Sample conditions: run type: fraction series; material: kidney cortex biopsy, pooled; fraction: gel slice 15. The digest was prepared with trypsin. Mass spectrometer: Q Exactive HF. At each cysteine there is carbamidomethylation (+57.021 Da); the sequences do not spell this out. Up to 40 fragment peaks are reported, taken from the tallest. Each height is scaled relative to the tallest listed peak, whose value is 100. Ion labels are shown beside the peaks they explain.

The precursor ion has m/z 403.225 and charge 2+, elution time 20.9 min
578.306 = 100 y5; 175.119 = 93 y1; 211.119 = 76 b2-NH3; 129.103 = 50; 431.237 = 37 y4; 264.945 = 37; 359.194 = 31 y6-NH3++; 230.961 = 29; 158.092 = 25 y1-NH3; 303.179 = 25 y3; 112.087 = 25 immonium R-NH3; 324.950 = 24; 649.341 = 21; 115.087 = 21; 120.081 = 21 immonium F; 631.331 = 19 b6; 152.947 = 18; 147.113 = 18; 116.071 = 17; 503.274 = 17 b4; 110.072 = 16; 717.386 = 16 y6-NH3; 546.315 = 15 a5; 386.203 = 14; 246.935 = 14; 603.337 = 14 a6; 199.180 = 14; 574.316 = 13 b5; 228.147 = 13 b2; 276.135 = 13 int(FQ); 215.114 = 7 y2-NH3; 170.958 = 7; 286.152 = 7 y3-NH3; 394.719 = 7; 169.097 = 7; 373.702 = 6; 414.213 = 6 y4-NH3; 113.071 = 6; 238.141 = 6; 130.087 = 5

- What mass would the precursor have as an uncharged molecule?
  (m/z − 1.00728) × 2 = 804.435 Da.

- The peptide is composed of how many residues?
  The peptide is 7 residues long.

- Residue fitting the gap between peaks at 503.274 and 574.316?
  The observed gap, 71.042, agrees with the residue mass of alanine (A), 71.037.

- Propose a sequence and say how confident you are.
  ARFQAGR
Certainty: almost certain, 99%
Alternative assignments: -

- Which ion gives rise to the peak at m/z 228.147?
  mz=228.147; ion=b2; description=the first 2 residues (AR), charge 1+

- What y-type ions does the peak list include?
  y1, y3, y4 and y5.